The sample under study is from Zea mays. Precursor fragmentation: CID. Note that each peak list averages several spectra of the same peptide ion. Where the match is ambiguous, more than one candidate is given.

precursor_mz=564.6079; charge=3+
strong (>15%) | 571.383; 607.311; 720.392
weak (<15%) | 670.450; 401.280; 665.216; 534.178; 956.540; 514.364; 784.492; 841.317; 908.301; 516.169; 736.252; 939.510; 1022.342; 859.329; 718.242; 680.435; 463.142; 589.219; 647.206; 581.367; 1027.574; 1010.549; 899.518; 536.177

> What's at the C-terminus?
R, that is, arginine.

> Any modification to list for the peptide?
No, none to report.

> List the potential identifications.
TMDDAMAGDNVGLLLR
Posterior probability: 99%
Runners-up: none

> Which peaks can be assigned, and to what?
* 401.28 = y3
* 463.14 = b4
* 514.36 = y4
* 516.17 = b5-H2O
* 534.18 = b5
* 571.38 = y5
* 647.21 = b6-H2O
* 665.22 = b6
* 670.45 = y6
* 718.24 = b7-H2O
* 736.25 = b7
* 784.49 = y7
* 899.52 = y8
* 908.30 = b9
* 939.51 = y9-NH3
* 956.54 = y9
* 1010.55 = y10-NH3
* 1022.34 = b10
* 1027.57 = y10

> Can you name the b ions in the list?
b4, b5, b6, b7, b9 and b10.

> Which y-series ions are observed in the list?
y3, y4, y5, y6, y7, y8, y9 and y10.

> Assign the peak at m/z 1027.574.
m/z 1027.574 is due to y10, that is, the last 10 residues (AGDNVGLLLR), charge 1+.